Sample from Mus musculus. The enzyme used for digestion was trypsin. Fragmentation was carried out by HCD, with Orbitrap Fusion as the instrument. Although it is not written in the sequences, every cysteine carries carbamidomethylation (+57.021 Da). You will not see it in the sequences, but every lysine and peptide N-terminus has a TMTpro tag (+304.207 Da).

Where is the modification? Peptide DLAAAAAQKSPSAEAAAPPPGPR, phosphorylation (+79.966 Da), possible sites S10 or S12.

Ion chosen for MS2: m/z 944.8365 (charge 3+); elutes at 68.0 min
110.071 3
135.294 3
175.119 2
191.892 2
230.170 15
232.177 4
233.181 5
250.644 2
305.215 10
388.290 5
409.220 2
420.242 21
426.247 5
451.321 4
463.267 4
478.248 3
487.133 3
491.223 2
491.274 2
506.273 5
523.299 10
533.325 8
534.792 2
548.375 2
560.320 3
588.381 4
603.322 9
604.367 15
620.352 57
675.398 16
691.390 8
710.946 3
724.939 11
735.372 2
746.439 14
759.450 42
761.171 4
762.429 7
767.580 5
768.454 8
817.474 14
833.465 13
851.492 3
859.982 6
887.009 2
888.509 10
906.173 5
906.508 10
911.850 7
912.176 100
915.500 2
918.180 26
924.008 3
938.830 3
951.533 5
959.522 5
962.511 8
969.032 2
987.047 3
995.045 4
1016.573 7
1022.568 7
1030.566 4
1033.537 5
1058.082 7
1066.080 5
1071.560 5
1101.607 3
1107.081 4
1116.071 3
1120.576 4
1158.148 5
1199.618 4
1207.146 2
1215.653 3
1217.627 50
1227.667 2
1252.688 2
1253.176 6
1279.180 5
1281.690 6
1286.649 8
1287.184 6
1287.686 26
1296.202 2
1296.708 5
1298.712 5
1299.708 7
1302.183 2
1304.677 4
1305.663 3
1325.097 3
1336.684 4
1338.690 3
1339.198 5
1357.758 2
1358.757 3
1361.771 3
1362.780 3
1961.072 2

S10 fits y12 at 1120.576 and y13 at 1217.627; the alternative, S12, fails to. Modification site S10, peptide DLAAAAAQKS(ph)PSAEAAAPPPGPR.

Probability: 0.99
Fragment ions: 175.119 y1; 305.215 tag ion; 409.220 y4-NH3; 420.242 b1; 426.247 y4; 506.273 y5-NH3; 523.299 y5; 533.325 b2; 603.322 y6-NH3; 604.367 b3; 620.352 y6; 675.398 b4; 691.390 y7; 724.939 b9++; 746.439 b5; 759.450 b10-H3PO4++; 762.429 y8; 817.474 b6; 833.465 y9; 851.492 b12-H3PO4++; 859.982 y15-H3PO4++; 887.009 b13-H3PO4++; 888.509 b7; 912.176 parent-H3PO4+++; 924.008 y16-H3PO4++; 938.830 parent-H2O+++; 951.533 b14-H3PO4++; 959.522 y17-H3PO4++; 962.511 y10; 987.047 b15-H3PO4++; 995.045 y18-H3PO4++; 1016.573 b8; 1022.568 b16-H3PO4++; 1030.566 y19-H3PO4++; 1033.537 y11; 1058.082 b17-H3PO4++; 1066.080 y20-H3PO4++; 1071.560 b16++; 1101.607 y21-H3PO4++; 1107.081 b17++; 1120.576 y12; 1158.148 y22-H3PO4++; 1199.618 y13-H2O; 1217.627 y13; 1286.649 y14-H3PO4